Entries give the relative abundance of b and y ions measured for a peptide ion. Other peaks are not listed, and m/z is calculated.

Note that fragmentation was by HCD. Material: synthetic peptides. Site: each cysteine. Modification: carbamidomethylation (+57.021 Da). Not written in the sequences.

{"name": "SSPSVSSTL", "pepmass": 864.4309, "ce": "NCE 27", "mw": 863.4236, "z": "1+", "peaks": [[233.15,3,"y2"],[272.12,2,"b3"],[320.18,2,"y3"],[359.16,8,"b4"],[407.21,4,"y4"],[458.22,23,"b5"],[506.28,8,"y5"],[545.26,19,"b6"],[632.29,8,"b7"],[690.37,100,"y7"],[733.34,10,"b8"],[777.40,1,"y8"]]}

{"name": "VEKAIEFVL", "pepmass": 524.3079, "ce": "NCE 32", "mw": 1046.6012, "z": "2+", "peaks": [[132.10,82,"y1"],[229.12,15,"b2"],[231.17,37,"y2"],[335.69,6,"b6^2+"],[357.21,8,"b3"],[378.24,1,"y3"],[409.23,9,"b7^2+"],[428.25,21,"b4"],[541.33,22,"b5"],[670.38,50,"b6"],[817.45,100,"b7"],[819.50,9,"y7"],[916.51,14,"b8"],[948.54,3,"y8"]]}

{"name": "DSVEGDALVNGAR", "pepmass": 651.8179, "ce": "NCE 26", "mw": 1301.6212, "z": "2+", "peaks": [[175.12,4,"y1"],[203.07,15,"b2"],[246.16,2,"y2"],[302.13,20,"b3"],[303.18,9,"y3"],[417.22,33,"y4"],[431.18,15,"b4"],[488.20,3,"b5"],[501.25,5,"y10^2+"],[516.29,44,"y5"],[550.79,13,"y11^2+"],[603.23,4,"b6"],[629.37,29,"y6"],[674.26,8,"b7"],[700.41,30,"y7"],[787.35,7,"b8"],[815.44,22,"y8"],[872.46,100,"y9"],[886.42,3,"b9"],[1001.50,77,"y10"],[1100.57,4,"y11"]]}

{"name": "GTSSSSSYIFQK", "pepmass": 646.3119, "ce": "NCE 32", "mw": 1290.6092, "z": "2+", "peaks": [[147.11,36,"y1"],[159.08,37,"b2"],[246.11,3,"b3"],[275.17,26,"y2"],[333.14,3,"b4"],[420.17,3,"b5"],[422.24,100,"y3"],[535.32,46,"y4"],[698.39,36,"y5"],[785.42,45,"y6"],[872.45,59,"y7"],[959.48,65,"y8"],[1017.45,1,"b10"],[1046.52,40,"y9"],[1133.55,43,"y10"]]}

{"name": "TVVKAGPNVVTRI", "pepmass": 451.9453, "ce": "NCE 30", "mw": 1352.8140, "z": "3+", "peaks": [[132.10,37,"y1"],[201.12,52,"b2"],[288.20,6,"y2"],[389.25,42,"y3"],[399.75,7,"y7^2+"],[428.26,6,"y8^2+"],[433.76,6,"b9^2+"],[488.32,61,"y4"],[527.82,48,"y10^2+"],[577.36,100,"y11^2+"],[587.39,16,"y5"],[626.89,13,"y12^2+"],[767.44,18,"b8"],[798.48,17,"y7"],[855.50,31,"y8"],[926.54,62,"y9"],[1054.64,6,"y10"]]}

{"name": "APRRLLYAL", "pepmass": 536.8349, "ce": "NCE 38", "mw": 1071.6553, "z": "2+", "peaks": [[132.10,100,"y1"],[203.14,92,"y2"],[241.15,62,"b4^2+"],[297.70,23,"b5^2+"],[325.20,8,"b3"],[354.24,38,"b6^2+"],[366.20,15,"y3"],[435.77,54,"b7^2+"],[452.79,8,"y7^2+"],[471.29,54,"b8^2+"],[481.30,8,"b4"],[501.32,31,"y8^2+"],[748.47,23,"y6"]]}

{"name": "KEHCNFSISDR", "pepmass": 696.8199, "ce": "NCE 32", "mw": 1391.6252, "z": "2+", "peaks": [[175.12,32,"y1"],[258.14,6,"b2"],[290.15,3,"y2"],[377.18,16,"y3"],[395.20,15,"b3"],[490.26,5,"y4"],[499.72,4,"y8^2+"],[555.23,6,"b4"],[568.25,100,"y9^2+"],[577.29,18,"y5"],[632.77,14,"y10^2+"],[724.36,17,"y6"],[816.35,3,"b6"],[838.41,34,"y7"],[998.44,71,"y8"],[1016.46,3,"b8"],[1135.49,24,"y9"],[1218.52,8,"b10"],[1264.54,12,"y10"]]}

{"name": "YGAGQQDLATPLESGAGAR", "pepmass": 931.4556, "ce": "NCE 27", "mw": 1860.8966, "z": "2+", "peaks": [[175.12,3,"y1"],[221.09,1,"b2"],[292.13,3,"b3"],[303.18,6,"y3"],[349.15,1,"b4"],[374.21,1,"y4"],[431.24,4,"y5"],[477.21,11,"b5"],[518.27,14,"y6"],[605.27,8,"b6"],[647.31,7,"y7"],[720.29,12,"b7"],[757.38,1,"y15^2+"],[760.39,1,"y8"],[785.89,3,"y16^2+"],[821.41,3,"y17^2+"],[833.38,10,"b8"],[849.92,4,"y18^2+"],[857.45,100,"y9"],[904.42,12,"b9"],[958.50,60,"y10"],[1005.46,14,"b10"],[1029.53,51,"y11"],[1142.62,21,"y12"],[1215.60,1,"b12"],[1257.64,26,"y13"],[1344.64,3,"b13"],[1385.70,19,"y14"]]}